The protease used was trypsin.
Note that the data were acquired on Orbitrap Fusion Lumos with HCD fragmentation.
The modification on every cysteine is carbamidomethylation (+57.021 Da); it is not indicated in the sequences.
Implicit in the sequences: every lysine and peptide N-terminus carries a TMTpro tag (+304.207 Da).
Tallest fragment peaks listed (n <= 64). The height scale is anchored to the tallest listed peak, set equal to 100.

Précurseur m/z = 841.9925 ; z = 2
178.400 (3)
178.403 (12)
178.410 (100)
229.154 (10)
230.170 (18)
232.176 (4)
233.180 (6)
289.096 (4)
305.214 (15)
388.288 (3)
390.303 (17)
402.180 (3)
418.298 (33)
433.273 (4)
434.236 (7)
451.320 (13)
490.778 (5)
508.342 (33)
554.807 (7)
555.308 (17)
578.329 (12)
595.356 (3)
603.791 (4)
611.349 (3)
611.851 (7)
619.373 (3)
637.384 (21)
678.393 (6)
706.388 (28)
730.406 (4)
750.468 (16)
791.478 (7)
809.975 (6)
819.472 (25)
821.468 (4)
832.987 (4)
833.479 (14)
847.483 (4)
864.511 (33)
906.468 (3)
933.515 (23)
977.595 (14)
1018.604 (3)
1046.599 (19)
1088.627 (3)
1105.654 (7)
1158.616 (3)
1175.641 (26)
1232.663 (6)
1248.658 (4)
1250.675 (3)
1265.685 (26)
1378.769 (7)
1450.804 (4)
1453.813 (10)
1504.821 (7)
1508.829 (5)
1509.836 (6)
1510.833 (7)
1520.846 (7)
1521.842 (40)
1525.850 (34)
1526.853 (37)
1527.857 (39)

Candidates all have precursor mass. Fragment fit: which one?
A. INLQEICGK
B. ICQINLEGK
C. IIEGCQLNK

Which one? B, ICQINLEGK. b and y ions matched in the spectrum: 6 for A, 16 for B and 4 for C.

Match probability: 99%
Peak labels:
m/z 864.511: y5
m/z 418.298: b1
m/z 508.342: y2
m/z 706.388: b3
m/z 1175.641: b7
m/z 1265.685: y8
m/z 819.472: b4
m/z 933.515: b5
m/z 637.384: y3
m/z 1046.599: b6
m/z 390.303: a1
m/z 750.468: y4
m/z 305.214: intact tag
m/z 977.595: y6
m/z 833.479: precursor-NH3++
m/z 451.320: y1
m/z 578.329: b2
m/z 1105.654: y7
m/z 791.478: a4
m/z 1232.663: b8
m/z 678.393: a3
m/z 1248.658: y8-NH3
m/z 847.483: y5-NH3
m/z 289.096: internal-CQ
m/z 832.987: precursor-H2O++
m/z 1018.604: a6
m/z 402.180: internal-CQI
m/z 1158.616: b7-NH3
m/z 1088.627: y7-NH3
m/z 619.373: y3-H2O